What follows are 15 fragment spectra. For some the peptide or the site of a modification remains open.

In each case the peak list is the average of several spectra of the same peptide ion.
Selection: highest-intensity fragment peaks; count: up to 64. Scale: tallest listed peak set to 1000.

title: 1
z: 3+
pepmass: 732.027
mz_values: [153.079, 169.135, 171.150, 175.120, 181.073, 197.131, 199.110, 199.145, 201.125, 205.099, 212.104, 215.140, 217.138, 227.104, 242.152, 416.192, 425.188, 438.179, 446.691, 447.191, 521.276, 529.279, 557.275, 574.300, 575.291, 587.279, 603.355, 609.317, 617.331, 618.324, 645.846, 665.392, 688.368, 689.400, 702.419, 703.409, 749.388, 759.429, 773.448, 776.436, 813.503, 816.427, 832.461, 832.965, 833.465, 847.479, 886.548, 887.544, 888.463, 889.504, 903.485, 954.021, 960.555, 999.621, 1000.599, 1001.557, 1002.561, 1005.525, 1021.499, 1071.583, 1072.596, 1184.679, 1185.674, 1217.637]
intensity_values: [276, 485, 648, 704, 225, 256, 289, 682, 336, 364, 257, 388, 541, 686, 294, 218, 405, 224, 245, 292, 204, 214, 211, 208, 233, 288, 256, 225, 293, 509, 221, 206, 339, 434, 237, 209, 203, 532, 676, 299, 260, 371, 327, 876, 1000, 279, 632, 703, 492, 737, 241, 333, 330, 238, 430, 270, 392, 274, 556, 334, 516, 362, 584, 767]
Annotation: 175.120 (y1), 242.152 (b2), 618.324 (y6), 832.461 (y8), 903.485 (y9)
Top candidate: IQMACCLVATGEAATISDGLAR
Match confidence: low

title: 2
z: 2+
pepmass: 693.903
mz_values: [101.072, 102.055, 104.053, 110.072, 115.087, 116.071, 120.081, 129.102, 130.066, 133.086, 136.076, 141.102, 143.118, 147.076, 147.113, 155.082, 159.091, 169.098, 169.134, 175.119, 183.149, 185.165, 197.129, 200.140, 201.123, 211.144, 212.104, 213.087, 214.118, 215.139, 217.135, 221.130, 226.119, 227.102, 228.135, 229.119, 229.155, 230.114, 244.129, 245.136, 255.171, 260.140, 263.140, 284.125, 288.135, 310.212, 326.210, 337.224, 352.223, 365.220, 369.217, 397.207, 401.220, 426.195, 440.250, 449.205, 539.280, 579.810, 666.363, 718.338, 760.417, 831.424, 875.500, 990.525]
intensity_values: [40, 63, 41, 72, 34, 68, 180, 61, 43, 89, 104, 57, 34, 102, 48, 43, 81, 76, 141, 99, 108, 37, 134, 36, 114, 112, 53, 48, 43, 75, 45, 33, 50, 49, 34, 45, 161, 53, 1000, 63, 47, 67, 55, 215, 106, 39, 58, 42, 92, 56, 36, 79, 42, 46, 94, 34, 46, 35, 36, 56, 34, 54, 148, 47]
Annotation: 129.102 (y1-H2O), 147.113 (y1), 159.091 (imm W), 260.140 (a2), 288.135 (b2), 401.220 (b3), 760.417 (y7)
Top candidate: TWLLLANLVDTK
Match confidence: high
Monoisotopic mass: 1385.7919 Da | Cleavages seen: 4 of 11

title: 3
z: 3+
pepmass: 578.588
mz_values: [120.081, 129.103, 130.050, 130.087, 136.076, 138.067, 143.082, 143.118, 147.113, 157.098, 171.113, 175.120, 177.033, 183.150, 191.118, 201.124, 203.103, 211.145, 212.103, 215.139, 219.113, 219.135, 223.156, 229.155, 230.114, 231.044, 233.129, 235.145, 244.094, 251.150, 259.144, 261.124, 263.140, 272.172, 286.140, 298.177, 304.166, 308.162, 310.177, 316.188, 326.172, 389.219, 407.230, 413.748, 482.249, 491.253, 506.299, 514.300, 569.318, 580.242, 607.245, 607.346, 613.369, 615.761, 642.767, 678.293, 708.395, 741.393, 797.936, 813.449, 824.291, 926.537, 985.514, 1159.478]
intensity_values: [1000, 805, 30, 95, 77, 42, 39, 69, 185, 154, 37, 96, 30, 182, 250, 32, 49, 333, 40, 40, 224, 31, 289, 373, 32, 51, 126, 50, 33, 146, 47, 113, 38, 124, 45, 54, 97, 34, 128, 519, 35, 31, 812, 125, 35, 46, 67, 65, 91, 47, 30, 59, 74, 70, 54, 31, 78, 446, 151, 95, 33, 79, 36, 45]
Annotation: 120.081 (imm F), 129.103 (a2), 130.087 (y1-NH3), 136.076 (imm Y), 143.082 (internal AA), 147.113 (y1), 157.098 (b2), 191.118 (internal FA-CO), 201.124 (internal TV), 203.103 (internal TT), 219.113 (internal FA), 233.129 (internal PY-CO), 244.094 (internal AGD), 261.124 (internal PY), 298.177 (internal TVP), 304.166 (b3), 310.177 (y2), 389.219 (y3-H2O), 407.230 (y3), 506.299 (y4), 607.245 (y8-H2O++), 607.346 (y5), 708.395 (y6)
Top candidate: GVFAAGDC[Glutathione]TTVPYK
Match confidence: very high
Monoisotopic mass: 1732.7437 Da | Cleavages seen: 8 of 13

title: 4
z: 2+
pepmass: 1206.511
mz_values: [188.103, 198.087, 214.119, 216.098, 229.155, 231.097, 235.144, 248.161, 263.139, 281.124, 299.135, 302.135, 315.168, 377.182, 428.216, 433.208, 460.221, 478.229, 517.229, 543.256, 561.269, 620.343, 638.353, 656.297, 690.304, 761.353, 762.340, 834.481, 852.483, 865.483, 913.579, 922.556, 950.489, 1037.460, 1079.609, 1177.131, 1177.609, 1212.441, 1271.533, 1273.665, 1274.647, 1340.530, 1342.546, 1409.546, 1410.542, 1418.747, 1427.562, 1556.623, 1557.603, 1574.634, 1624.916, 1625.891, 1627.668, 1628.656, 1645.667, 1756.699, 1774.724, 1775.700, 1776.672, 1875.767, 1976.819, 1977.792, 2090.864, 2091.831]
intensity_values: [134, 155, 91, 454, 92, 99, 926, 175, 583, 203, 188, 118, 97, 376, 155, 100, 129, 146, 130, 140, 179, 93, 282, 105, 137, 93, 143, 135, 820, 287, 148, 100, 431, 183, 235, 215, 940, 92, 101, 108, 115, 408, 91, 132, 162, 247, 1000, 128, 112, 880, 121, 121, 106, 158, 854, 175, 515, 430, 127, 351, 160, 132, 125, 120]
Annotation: 235.144 (a2), 248.161 (y2), 263.139 (b2), 302.135 (internal TEA), 315.168 (internal VNT), 377.182 (b3), 460.221 (b4-H2O), 478.229 (b4), 561.269 (b5-H2O), 690.304 (b6-H2O), 761.353 (b7-H2O)
Top candidate: YVNTTEAFSCTEIDGMNC[Carbamidomethyl]QTK
Match confidence: high
Monoisotopic mass: 2411.0079 Da | Cleavages seen: 4 of 20

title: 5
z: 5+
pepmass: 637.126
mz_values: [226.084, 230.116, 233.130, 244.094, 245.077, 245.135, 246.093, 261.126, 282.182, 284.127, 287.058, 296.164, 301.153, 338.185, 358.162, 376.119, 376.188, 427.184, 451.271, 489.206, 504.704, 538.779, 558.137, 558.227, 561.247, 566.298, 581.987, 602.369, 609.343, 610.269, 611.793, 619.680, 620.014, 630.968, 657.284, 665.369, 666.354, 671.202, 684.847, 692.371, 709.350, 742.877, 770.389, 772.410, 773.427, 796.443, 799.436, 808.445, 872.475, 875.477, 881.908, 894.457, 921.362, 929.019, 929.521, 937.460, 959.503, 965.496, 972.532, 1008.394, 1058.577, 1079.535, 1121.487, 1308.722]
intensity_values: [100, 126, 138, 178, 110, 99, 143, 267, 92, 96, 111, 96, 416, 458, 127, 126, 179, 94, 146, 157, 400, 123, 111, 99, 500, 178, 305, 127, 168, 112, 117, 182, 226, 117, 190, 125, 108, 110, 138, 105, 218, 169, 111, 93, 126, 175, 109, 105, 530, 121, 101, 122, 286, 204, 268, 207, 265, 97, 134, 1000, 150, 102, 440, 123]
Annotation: 581.987 (y17+++), 619.680 (y18+++), 620.014 (y18+++ M+1), 666.354 (b6), 796.443 (y8), 799.436 (y15-H2O++), 808.445 (y15++), 872.475 (y17++), 894.457 (b8), 929.019 (y18++), 929.521 (y18++ M+1), 937.460 (b18++), 959.503 (y9), 965.496 (b9), 1058.577 (y10), 1308.722 (y12)
Top candidate: AMVQHVIDAAN[Methylthio]ELGAAHVHLVYGHGGDLLK
Match confidence: high
Monoisotopic mass: 3180.5961 Da | Cleavages seen: 10 of 29

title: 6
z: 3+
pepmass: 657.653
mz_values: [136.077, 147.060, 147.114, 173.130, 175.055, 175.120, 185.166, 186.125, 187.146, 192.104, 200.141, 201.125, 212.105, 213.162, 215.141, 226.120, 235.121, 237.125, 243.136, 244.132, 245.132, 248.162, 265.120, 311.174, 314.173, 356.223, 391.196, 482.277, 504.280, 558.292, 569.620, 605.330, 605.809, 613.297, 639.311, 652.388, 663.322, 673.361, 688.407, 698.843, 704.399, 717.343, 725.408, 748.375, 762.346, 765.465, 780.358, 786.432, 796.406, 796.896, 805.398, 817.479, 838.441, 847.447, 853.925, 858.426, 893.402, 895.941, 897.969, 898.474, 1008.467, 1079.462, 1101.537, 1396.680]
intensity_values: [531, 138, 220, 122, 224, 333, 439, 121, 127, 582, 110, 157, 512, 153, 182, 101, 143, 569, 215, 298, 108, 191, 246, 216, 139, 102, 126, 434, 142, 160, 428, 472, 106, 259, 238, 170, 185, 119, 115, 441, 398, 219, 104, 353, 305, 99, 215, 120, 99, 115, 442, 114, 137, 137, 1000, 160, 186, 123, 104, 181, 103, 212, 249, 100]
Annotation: 136.077 (imm Y), 226.120 (y4-H2O++), 235.121 (y4++), 237.125 (a2), 265.120 (b2), 311.174 (internal PNV), 569.620 (y16+++), 605.809 (y11++), 663.322 (y12++), 698.843 (y13++), 748.375 (y14++), 805.398 (y15++), 838.441 (y7), 853.925 (y16++), 895.941 (y17-NH3++), 1396.680 (y13)
Top candidate: YTPNVADATEAQIQQATK plus a sodium ion in place of a proton (+21.982 Da), site not determined
Match confidence: high

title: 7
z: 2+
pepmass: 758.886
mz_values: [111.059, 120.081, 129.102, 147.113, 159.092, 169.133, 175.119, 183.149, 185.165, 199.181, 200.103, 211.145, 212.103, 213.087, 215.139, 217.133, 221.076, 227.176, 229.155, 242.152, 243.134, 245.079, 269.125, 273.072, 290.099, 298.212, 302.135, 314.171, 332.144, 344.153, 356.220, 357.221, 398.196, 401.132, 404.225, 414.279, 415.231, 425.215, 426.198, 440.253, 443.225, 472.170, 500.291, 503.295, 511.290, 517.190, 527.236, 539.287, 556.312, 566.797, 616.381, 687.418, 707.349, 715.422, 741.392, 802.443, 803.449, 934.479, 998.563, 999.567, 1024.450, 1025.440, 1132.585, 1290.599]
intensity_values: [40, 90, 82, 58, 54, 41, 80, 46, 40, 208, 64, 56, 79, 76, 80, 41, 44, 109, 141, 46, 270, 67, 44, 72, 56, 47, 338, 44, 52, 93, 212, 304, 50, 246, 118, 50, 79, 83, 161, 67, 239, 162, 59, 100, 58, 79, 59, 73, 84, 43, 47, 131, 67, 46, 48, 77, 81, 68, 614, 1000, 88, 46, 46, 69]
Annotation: 129.102 (y1-H2O), 147.113 (y1), 159.092 (imm W), 199.181 (a2), 227.176 (b2), 298.212 (b3), 1290.599 (y12)
Top candidate: IIAADNGDAWVEV[Oxidation]K
Match confidence: low

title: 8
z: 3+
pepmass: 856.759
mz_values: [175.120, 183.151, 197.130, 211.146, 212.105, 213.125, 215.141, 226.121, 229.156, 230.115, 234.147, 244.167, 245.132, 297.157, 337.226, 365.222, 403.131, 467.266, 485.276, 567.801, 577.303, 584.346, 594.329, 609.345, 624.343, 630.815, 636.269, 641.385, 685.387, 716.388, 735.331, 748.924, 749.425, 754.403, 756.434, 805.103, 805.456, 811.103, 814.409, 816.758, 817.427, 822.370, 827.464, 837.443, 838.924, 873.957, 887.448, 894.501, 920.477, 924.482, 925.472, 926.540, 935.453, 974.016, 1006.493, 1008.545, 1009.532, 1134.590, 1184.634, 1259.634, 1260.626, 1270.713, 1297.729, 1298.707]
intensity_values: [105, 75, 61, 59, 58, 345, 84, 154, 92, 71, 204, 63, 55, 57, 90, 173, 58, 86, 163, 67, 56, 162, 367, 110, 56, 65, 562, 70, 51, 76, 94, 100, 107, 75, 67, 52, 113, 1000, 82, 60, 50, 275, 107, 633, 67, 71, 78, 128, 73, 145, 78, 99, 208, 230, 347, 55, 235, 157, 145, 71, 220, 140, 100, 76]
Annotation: 234.147 (y2), 467.266 (b5-H2O), 485.276 (b5), 584.346 (b6), 685.387 (b7), 756.434 (b8), 827.464 (b9), 926.540 (b10), 1184.634 (b12), 1297.729 (b13)
Top candidate: GIDKAVTAAVEELK[Phospho]ALSVPC[Carbamidomethyl]SDSK
Match confidence: high
Monoisotopic mass: 2567.2554 Da | Cleavages seen: 9 of 23

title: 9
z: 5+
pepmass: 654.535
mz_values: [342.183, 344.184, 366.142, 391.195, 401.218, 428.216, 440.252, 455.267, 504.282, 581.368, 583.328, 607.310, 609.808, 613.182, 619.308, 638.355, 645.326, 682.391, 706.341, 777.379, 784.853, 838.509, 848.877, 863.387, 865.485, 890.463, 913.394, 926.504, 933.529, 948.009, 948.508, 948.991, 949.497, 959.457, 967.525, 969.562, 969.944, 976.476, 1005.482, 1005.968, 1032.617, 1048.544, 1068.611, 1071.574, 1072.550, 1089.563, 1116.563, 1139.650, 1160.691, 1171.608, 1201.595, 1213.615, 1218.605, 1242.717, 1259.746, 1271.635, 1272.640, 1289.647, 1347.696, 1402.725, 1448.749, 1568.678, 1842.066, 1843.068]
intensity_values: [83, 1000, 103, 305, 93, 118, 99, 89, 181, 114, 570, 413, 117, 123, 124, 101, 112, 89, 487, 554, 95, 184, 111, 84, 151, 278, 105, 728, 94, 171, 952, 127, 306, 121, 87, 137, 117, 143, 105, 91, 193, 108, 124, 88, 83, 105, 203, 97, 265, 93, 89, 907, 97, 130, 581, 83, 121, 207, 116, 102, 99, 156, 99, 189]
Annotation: 391.195 (y3), 504.282 (y4), 581.368 (internal PLTGIV), 607.310 (y11++), 619.308 (y5), 706.341 (y6), 777.379 (y7), 890.463 (y8), 1116.563 (y10), 1213.615 (y11)
Top candidate: LQEPLTGIVSAVM[Oxidation]VALEQC[Carbamidomethyl]PPELASDISER
Match confidence: high
Monoisotopic mass: 3267.6367 Da | Cleavages seen: 8 of 29

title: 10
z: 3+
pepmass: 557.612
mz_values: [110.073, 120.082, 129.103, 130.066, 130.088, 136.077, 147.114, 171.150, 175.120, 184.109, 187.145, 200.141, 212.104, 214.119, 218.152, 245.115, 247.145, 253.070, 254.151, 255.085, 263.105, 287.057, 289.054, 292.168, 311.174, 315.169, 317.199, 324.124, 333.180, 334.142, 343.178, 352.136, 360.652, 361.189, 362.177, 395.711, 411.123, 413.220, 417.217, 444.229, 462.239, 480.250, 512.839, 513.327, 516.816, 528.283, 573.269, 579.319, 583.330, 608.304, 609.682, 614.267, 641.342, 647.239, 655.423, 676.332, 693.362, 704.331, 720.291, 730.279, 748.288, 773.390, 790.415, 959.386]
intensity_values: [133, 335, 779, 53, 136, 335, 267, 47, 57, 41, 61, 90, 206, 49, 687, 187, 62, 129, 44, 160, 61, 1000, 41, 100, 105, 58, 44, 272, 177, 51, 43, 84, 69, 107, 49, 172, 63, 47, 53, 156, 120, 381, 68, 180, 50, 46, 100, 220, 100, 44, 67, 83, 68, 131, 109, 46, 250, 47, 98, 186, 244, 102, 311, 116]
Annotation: 120.082 (imm F), 129.103 (y1-H2O), 130.088 (y1-NH3), 136.077 (imm Y), 147.114 (y1), 200.141 (y2-H2O), 218.152 (y2), 311.174 (b3-H2O), 315.169 (y3-H2O), 333.180 (y3), 334.142 (internal FDA), 361.189 (internal NVF), 362.177 (internal VFD), 395.711 (y7++), 462.239 (y4-H2O), 480.250 (y4), 573.269 (internal PNVFD), 579.319 (y5), 676.332 (y6-NH3), 693.362 (y6), 773.390 (y7-NH3), 790.415 (y7)
Top candidate: EAKKYC[Carbamidomethyl]TPNVFDAK
Match confidence: very high
Monoisotopic mass: 1669.8134 Da | Cleavages seen: 7 of 13

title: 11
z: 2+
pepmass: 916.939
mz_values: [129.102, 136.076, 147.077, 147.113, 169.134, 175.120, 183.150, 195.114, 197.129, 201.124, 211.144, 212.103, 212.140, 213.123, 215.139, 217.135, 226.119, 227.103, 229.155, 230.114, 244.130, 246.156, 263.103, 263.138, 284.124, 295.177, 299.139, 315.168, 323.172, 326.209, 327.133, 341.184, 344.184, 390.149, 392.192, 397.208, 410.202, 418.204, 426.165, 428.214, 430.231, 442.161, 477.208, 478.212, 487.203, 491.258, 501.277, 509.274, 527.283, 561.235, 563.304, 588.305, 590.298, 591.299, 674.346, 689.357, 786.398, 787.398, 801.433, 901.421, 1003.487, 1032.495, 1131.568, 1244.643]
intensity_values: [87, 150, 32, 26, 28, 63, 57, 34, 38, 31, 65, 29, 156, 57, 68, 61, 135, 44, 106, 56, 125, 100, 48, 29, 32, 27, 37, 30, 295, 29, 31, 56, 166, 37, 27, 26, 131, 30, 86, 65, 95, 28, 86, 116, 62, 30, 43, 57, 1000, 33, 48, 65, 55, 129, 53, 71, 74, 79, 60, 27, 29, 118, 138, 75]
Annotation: 136.076 (imm Y), 175.120 (y1), 246.156 (y2), 263.103 (b2), 418.204 (y4), 426.165 (b3), 588.305 (y6), 689.357 (y7), 1032.495 (y10), 1131.568 (y11), 1244.643 (y12)
Top candidate: FDYYIVDEVTAVGDAR
Match confidence: very high
Monoisotopic mass: 1831.8628 Da | Cleavages seen: 10 of 15

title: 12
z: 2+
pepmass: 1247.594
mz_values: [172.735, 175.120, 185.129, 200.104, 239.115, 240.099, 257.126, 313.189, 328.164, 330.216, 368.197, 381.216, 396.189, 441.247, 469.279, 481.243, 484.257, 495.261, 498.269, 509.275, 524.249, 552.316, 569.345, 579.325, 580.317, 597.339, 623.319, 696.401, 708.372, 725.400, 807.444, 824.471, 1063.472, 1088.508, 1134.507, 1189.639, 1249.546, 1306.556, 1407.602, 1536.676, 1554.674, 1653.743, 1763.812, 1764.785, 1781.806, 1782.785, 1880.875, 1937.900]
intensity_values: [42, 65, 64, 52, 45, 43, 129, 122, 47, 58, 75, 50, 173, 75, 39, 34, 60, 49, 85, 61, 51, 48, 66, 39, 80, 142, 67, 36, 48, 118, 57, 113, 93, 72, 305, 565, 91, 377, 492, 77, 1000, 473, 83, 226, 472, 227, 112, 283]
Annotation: 175.120 (y1), 185.129 (b2), 313.189 (b3), 328.164 (internal AQQ), 441.247 (b4), 481.243 (b5-NH3), 498.269 (b5), 569.345 (a6), 579.325 (b6-H2O), 580.317 (b6-NH3), 597.339 (b6), 708.372 (b7-NH3), 725.400 (b7), 807.444 (b8-NH3), 824.471 (b8)
Top candidate: LAQQGVQVFTGDAC[Carbamidomethyl]DASVVAAAC[Carbamidomethyl]R
Match confidence: high
Monoisotopic mass: 2493.1740 Da | Cleavages seen: 8 of 23

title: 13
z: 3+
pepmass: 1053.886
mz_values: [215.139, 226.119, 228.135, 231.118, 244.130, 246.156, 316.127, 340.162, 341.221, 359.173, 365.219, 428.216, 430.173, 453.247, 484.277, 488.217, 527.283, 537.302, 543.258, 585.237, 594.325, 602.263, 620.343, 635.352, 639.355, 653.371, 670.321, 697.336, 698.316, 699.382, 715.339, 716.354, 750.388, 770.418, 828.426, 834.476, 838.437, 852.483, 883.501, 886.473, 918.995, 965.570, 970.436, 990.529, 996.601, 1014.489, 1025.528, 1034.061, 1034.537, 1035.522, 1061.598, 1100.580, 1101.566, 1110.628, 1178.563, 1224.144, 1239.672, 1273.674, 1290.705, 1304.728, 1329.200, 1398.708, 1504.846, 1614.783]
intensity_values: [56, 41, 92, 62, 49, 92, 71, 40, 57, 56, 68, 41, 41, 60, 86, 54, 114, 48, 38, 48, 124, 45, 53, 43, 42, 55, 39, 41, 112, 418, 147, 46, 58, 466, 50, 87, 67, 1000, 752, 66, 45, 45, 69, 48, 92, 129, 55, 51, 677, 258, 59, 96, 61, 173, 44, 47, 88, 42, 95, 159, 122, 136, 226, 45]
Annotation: 215.139 (b2), 246.156 (y2), 341.221 (internal NII), 359.173 (internal TAW), 428.216 (internal QLDA), 430.173 (internal WEN), 488.217 (internal TAWE), 543.258 (internal WENI), 620.343 (y11++), 699.382 (y6), 770.418 (y7), 883.501 (y8), 1025.528 (b18++), 1110.628 (y10), 1239.672 (y11)
Top candidate: TLIFAMPGSTKAC[Carbamidomethyl]R[Dimethyl]TAWENIIAPQLDAR
Match confidence: moderate
Other contenders: TLIFAMPGSTK[Dimethyl]AC[Carbamidomethyl]RTAWENIIAPQLDAR - very low
These differ only in where the modification sits.

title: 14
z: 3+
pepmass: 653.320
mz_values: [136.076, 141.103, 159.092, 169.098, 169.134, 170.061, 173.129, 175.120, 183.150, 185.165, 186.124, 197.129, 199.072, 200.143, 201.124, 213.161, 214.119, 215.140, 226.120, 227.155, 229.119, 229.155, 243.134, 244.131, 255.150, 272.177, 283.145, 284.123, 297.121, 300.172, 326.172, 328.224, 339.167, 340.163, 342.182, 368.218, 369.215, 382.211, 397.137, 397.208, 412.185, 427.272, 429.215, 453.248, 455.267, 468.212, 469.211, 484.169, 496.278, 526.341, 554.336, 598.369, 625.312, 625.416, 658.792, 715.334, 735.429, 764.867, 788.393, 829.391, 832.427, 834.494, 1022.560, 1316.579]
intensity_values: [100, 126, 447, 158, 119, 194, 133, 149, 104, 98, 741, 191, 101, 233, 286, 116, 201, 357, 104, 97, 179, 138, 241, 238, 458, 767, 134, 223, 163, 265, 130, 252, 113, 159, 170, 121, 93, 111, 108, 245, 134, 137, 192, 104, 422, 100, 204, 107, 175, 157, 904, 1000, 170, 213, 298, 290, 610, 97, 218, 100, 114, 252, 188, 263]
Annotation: 159.092 (imm W), 175.120 (y1), 272.177 (a2), 300.172 (b2), 368.218 (y6++), 429.215 (b3), 598.369 (y5), 735.429 (y6), 834.494 (y7)
Top candidate: WLEVLGC[Cysteinyl]GM[Oxidation]VHPNVLR
Match confidence: high
Monoisotopic mass: 1956.9372 Da | Cleavages seen: 6 of 15

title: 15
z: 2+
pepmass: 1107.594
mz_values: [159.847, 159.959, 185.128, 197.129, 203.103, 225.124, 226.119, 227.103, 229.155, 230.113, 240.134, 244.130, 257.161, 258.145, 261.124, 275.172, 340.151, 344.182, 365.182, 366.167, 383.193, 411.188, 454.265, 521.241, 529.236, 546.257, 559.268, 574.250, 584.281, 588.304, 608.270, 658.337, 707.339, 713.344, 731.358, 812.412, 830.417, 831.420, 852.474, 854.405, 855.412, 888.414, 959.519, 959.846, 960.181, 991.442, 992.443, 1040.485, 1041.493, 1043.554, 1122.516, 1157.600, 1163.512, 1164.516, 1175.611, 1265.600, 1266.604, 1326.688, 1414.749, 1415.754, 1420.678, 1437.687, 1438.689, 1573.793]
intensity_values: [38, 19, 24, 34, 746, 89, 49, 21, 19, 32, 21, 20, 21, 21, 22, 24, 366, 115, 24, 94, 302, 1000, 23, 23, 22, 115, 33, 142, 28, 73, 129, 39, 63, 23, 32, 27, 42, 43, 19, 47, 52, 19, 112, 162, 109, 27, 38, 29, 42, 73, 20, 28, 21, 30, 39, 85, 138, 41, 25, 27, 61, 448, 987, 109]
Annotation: 185.128 (b2), 707.339 (y6-H2O), 888.414 (y7), 1122.516 (y9), 1573.793 (y13)
Top candidate: ALVTQKPLQIAYYQSDTFK
Match confidence: low
Other contenders: ALMSARNIAENLLATAGGERR - very low

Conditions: The specimen is from Escherichia coli. Peptide fragmentation: HCD.